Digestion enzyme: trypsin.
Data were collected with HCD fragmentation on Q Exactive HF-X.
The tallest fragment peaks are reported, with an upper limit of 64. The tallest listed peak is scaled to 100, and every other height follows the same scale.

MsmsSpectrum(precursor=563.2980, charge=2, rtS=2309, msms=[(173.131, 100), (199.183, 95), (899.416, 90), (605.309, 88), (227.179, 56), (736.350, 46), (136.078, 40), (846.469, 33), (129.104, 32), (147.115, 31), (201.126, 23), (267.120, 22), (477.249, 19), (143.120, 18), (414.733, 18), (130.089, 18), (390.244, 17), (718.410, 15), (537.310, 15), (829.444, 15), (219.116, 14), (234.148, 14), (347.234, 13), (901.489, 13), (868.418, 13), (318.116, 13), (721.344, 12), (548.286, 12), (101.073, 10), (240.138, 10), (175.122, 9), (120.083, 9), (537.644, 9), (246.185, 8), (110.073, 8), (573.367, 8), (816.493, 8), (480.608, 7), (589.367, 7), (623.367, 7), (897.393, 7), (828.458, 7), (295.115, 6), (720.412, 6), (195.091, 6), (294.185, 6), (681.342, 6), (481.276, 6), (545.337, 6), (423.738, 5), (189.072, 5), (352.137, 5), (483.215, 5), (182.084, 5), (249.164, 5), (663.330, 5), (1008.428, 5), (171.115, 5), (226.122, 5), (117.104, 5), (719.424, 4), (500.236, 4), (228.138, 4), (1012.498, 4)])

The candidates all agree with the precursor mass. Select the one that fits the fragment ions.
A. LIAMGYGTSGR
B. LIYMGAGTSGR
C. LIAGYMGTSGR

LIYMGAGTSGR, candidate B. Tally of matched b and y ions: 5 for A, 9 for B and 5 for C.

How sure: 0.99
Explained peaks:
ion	m/z
imm(Y)	136.078
y1	175.122
int MG	189.072
a2	199.183
b2	227.179
int YM-CO	267.120
int YM	295.115
int YMG	352.137
b3	390.244
y5	477.249
y6	548.286
y7	605.309
y8	736.350
y9	899.416
y10	1012.498